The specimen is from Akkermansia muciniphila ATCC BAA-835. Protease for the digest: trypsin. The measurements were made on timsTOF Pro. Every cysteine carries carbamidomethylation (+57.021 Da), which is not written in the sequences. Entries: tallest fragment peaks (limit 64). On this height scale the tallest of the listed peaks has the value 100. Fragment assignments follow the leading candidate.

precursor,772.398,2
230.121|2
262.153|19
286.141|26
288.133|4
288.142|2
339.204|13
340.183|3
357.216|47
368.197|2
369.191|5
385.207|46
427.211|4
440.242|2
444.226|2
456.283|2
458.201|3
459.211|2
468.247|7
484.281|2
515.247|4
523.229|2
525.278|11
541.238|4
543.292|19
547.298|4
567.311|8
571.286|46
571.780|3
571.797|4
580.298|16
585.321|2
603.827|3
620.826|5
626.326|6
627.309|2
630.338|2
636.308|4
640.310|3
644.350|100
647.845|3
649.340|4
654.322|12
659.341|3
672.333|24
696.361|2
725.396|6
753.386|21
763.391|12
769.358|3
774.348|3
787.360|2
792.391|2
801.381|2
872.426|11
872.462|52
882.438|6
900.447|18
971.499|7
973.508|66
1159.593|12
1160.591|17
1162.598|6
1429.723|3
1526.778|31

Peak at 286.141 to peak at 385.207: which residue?
Observed difference: 99.066. Matching residue: valine (V). Residue mass: 99.068.

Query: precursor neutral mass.
1542.781 Da; that is (m/z − 1.00728) times 2.

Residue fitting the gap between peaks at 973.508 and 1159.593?
Gap: 186.085 | Match: tryptophan (W) | Residue mass: 186.079

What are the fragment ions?
262.153: y2; 286.141: b3; 288.133: internal WT; 357.216: a4; 385.207: b4; 444.226: internal GVWT; 458.201: internal DGVW; 543.292: a5; 547.298: y4; 571.286: b5; 571.780: y9-NH3++; 580.298: y9++; 620.826: y10-H2O++; 644.350: y5; 649.340: y11-H2O++; 654.322: b6-H2O; 672.333: b6; 753.386: b7-H2O; 763.391: p-H2O++; 872.462: y7; 882.438: b8-H2O; 900.447: b8; 973.508: y8; 1159.593: y9; 1160.591: y9 isotope

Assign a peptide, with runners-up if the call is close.
LDGVWTVEPWVSR
Certainty: 99%

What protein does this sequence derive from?
Putative substrate-binding protein of aliphatic sulfonate ABC transporter (Amuc_0409, B2UND5), residues 200 to 212.

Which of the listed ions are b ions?
b3, b4, b5, b6 and b8.